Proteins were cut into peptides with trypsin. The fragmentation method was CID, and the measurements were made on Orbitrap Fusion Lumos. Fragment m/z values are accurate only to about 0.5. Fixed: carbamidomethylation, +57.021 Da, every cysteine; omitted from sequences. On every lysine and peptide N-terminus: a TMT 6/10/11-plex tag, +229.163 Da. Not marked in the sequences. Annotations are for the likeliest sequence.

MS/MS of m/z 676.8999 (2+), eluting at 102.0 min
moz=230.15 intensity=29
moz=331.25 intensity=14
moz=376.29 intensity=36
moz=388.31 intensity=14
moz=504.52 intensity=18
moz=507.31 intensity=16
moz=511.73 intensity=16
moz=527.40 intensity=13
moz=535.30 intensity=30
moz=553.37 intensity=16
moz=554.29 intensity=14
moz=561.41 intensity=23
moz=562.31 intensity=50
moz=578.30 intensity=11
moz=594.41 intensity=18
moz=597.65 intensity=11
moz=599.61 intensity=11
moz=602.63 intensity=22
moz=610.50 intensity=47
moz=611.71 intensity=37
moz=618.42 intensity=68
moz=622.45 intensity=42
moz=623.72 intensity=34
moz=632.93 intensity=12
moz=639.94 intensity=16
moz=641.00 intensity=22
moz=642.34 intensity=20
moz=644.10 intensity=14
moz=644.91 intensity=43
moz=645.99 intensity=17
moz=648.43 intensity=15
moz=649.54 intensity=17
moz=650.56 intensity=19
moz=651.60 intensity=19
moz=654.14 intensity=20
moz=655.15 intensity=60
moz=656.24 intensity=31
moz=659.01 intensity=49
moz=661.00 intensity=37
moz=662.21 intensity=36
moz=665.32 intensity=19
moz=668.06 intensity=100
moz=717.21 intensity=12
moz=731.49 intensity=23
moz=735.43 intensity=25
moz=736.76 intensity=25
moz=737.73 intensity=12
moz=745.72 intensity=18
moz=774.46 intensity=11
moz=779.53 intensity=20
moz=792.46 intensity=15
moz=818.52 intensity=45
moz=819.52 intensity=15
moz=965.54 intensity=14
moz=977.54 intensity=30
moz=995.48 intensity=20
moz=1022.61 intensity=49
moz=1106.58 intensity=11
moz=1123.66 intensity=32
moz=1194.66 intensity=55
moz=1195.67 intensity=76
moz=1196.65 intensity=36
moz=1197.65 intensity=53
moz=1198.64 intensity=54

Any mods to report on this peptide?
No.

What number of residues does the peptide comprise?
9 amino acid residues.

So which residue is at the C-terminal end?
K, that is, lysine.

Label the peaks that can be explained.
376.29 is y1 | 561.41 is y3 | 618.42 is y4 | 731.49 is y5 | 818.52 is y6 | 965.54 is y7 | 1022.61 is y8 | 511.73 is y8++ | 331.25 is b1 | 388.31 is b2 | 535.30 is b3 | 622.45 is b4 | 735.43 is b5 | 792.46 is b6 | 977.54 is b8 | 774.46 is b6-H2O | 507.31 is a3 | 594.41 is a4 | 668.06 is precursor-H2O++ | 819.52 is y6 isotope

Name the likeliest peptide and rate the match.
{"TGFSLGGQK": "confident"}

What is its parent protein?
Zinc finger protein 687 (Znf687, Q9D2D7), residues 456 to 464.

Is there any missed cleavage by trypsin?
It has none.